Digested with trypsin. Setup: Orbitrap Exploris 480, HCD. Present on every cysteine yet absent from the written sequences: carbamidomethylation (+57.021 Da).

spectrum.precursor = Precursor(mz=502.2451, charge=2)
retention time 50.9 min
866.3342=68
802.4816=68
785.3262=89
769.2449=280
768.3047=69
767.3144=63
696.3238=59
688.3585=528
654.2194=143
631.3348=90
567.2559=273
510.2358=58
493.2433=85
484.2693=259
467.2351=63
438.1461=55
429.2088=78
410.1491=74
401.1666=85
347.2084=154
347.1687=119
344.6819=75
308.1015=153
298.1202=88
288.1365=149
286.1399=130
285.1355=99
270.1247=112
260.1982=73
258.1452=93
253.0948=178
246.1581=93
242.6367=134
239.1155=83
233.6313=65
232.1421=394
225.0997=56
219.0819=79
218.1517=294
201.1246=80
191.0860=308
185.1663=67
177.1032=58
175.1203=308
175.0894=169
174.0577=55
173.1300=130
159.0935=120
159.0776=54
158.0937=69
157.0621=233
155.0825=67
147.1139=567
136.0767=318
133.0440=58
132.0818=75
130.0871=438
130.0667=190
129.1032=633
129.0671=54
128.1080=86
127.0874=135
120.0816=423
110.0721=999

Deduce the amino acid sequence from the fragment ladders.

Given a precursor m/z of 502.2451 and a charge of 2+, the neutral mass equals 1002.476 Da.

With water plus a proton (19.018) as the starting point, the y ladder from the C-terminus reads:
y1 175.1203: +156.1025 = R
y2 246.1581: +71.0378 = A
y3 347.2084: +101.0503 = T
y4 484.2693: +137.0609 = H
y5 631.3348: +147.0655 = F
y6 688.3585: +57.0237 = G
Difference between MH+ and the last y ion: 315.12 = a gap, perhaps E + W

Putting the steps together: <gap 315.12>GFHTAR. This is not a full sequence.

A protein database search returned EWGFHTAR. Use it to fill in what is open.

- EW: calculated 315.122, observed 315.12
Calculated mass 1002.467 Da; observed 1002.476 Da.

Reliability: 0.99
Fragment annotation: 110.0721 (immonium H), 688.3585 (y6), 120.0816 (immonium F), 175.1203 (y1), 484.2693 (y4), 347.2084 (y3), 288.1365 (a2), 242.6367 (y4++), 159.0935 (immonium W), 246.1581 (y2), 631.3348 (y5), 298.1202 (b2-H2O), 493.2433 (p-H2O++), 429.2088 (y7-NH3++), 344.6819 (y6++), 158.0937 (y1-NH3), 233.6313 (y4-H2O++), 467.2351 (y4-NH3)